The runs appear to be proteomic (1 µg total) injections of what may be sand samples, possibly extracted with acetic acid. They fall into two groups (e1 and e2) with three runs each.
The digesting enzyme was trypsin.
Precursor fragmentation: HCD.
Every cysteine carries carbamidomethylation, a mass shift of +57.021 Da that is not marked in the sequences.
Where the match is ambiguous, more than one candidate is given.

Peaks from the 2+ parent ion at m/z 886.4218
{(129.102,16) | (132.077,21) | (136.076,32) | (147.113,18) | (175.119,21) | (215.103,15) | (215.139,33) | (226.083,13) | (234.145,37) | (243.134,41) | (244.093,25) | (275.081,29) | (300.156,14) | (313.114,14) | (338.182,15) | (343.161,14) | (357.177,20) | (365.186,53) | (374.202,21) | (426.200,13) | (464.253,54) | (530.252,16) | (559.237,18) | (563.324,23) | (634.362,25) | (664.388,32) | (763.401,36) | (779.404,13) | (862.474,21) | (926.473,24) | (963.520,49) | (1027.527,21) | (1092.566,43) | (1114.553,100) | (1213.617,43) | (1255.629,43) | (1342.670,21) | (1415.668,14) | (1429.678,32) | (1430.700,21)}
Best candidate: IENCYETVEAVVMSK
Certainty: confident
Chemical formula: C75H122N18O27S2; Monoisotopic mass: 1770.8168 Da; Mass error: +6.9 ppm; Explained intensity: 57%; Backbone bonds with an ion: 13 of 14; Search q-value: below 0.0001; Measured neutral mass: 1770.829 Da; Order not fixed by the main ion series: I1-E2
Peak identities: y1-H2O = 129.10, immonium Y = 136.08, y1 = 147.11, a2 = 215.14, int(EN-H2O) = 226.08, y2 = 234.15, b2 = 243.13, int(EN) = 244.09, int(NC) = 275.08, int(VEA) = 300.16, b3 = 357.18, y3 = 365.19, y4 = 464.25, y5 = 563.32, y6 = 634.36, y7 = 763.40, y8 = 862.47, y9 = 963.52, y10 = 1092.57, y11 = 1255.63, y12 = 1415.67